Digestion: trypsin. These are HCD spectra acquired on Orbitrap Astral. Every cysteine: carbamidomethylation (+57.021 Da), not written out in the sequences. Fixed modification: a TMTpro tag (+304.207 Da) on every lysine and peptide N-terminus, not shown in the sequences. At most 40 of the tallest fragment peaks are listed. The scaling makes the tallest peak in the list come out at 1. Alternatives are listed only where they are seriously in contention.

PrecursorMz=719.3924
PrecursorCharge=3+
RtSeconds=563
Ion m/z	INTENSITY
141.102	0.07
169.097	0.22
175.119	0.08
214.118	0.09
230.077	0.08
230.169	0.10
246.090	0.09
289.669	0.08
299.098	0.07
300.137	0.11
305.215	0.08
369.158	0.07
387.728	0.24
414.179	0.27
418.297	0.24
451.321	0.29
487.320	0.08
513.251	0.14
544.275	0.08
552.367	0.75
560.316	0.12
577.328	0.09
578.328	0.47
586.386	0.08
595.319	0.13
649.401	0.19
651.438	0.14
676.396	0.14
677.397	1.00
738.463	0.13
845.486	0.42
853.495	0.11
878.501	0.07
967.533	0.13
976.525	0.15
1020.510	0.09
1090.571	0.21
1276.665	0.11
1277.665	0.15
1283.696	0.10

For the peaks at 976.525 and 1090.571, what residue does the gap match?
The difference is 114.046, which corresponds to asparagine (N), residue mass 114.043.

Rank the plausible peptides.
LCVPAMNVNDSVTK [almost certain, 99%]

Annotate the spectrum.
m/z 451.321: y1
m/z 552.367: y2
m/z 651.438: y3
m/z 738.463: y4
m/z 853.495: y5
m/z 967.533: y6
m/z 418.297: b1
m/z 578.328: b2
m/z 677.397: b3
m/z 845.486: b5
m/z 976.525: b6
m/z 1090.571: b7
m/z 560.316: b2-H2O
m/z 649.401: a3
m/z 141.102: int. PA-CO
m/z 169.097: int. PA
m/z 214.118: int. NV
m/z 230.077: int. ND
m/z 246.090: int. MN
m/z 300.137: int. PAM
m/z 414.179: int. PAMN
m/z 513.251: int. PAMNV
m/z 305.215: intact tag

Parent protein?
S-adenosylhomocysteine hydrolase-like protein 1 (AHCYL1, O43865), residues 271 to 284; it is shared, with other genes numbering 1.

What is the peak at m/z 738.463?
For m/z 738.463, the assignment is y4: the last 4 residues (SVTK), charge 1+.

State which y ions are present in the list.
y1, y2, y3, y4, y5 and y6.